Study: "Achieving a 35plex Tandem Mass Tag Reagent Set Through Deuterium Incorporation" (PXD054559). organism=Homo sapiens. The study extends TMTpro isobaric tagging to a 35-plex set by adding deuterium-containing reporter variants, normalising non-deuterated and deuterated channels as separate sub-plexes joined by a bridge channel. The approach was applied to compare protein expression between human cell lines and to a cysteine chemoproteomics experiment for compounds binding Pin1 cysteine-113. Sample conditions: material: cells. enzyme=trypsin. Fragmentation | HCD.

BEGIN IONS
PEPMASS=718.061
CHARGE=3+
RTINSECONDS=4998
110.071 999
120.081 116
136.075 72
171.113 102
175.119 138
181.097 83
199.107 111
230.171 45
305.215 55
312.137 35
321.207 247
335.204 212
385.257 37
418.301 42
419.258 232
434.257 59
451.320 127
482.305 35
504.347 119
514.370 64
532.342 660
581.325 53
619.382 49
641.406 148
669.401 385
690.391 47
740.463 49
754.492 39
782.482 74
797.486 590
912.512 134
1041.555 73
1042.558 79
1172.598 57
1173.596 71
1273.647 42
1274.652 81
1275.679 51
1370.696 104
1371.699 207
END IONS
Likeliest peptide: [TMTpro]-NLHIPTMEN[Deamidated]GPELILR
Match confidence: confident
Modified residues: a TMTpro tag on the N-terminus and deamidation on N9 | Monoisotopic mass: 2151.1683 Da | Bonds covered: 12 of 15 | Protein: Branched-chain-amino-acid aminotransferase, mitochondrial (BCAT2, O15382) | Species: Homo sapiens | Observed mass: 2151.161 Da | Residues the ladder does not order: P11-E12
Annotated peaks:
175.119	y1
514.370	y4
740.463	y6
797.486	y7
912.512	y8
1041.555	y9
1172.598	y10
1273.647	y11
1370.696	y12
419.258	b1
532.342	b2
669.401	b3
335.204	b3^2+
782.482	b4
504.347	a2
641.406	a3
754.492	a4
171.113	PT-CO internal
181.097	PT-H2O internal
199.107	PT internal
110.071	immonium H
305.215	tag ion
1042.558	y9 M+1
1173.596	y10 M+1